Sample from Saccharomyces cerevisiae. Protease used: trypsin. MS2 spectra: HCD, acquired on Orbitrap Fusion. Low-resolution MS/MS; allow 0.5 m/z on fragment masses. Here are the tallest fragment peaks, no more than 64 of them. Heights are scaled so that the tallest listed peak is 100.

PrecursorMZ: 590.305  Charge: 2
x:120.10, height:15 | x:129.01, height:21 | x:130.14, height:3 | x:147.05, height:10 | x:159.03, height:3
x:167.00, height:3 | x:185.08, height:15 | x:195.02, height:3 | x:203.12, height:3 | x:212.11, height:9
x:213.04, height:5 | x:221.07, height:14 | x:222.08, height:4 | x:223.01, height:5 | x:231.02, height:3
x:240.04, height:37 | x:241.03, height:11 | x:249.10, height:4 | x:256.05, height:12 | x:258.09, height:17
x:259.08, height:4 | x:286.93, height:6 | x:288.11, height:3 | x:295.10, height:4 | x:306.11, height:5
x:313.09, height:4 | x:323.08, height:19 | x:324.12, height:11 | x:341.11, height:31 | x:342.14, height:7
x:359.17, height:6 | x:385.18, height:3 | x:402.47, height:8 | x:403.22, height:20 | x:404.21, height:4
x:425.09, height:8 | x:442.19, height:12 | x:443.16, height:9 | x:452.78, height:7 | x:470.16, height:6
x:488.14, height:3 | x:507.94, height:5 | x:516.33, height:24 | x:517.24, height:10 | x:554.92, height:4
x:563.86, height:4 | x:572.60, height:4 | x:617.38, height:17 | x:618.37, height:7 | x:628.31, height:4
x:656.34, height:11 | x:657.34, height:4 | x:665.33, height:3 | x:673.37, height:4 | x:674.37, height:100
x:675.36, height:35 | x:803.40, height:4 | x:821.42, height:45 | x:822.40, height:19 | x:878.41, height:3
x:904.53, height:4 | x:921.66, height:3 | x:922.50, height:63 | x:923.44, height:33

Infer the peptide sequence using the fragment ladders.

The precursor appears at m/z 590.305 with charge 2+; its neutral mass is 1178.595 Da.

y series from the C-terminal end, starting value H2O + H+ (19.018):
y? 185.08: +166.06 = a stretch of undetermined residues
y? 256.05: +70.97 = A
y? 403.22: +147.17 = F
y? 516.33: +113.11 = L/I
y? 617.38: +101.05 = T
y? 674.37: +56.99 = G
y? 821.42: +147.05 = F
y? 922.50: +101.08 = T
Step from the final y ion to the whole peptide (MH+): 257.10 = possibly A + W, or C(+57.02) + P, or E + K/Q, or R + T (order not shown)

Here is the b series, read from the N-terminus and starting from a proton (1.007):
b2 258.09: +257.08 = possibly A + W, or C(+57.02) + P, or E + K/Q, or R + T (order not shown)
b3 359.17: +101.08 = T

Together the steps give [257.08]TFGTLFA[166.06], with each open stretch written as its mass. L is written for L/I.

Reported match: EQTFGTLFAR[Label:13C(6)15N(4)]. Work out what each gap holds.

Gap 257.08 -> EQ (257.101)
Gap 166.06 -> R[Label:13C(6)15N(4)] (166.109)
Calculated mass 1178.596 Da; observed 1178.595 Da.

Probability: 0.99
Annotation: 674.37 -> y6 | 922.50 -> y8 | 821.42 -> y7 | 240.04 -> b2-H2O | 675.36 -> y6 isotope | 923.44 -> y8 isotope | 341.11 -> b3-H2O | 516.33 -> y4 | 403.22 -> y3 | 822.40 -> y7 isotope | 258.09 -> b2 | 617.38 -> y5 | 120.10 -> immonium F | 185.08 -> y1 | 256.05 -> y2 | 656.34 -> y6-H2O | 517.24 -> y4 isotope | 618.37 -> y5 isotope | 359.17 -> b3 | 904.53 -> y8-H2O | 404.21 -> y3 isotope | 803.40 -> y7-H2O | 488.14 -> b4-H2O | 385.18 -> y3-H2O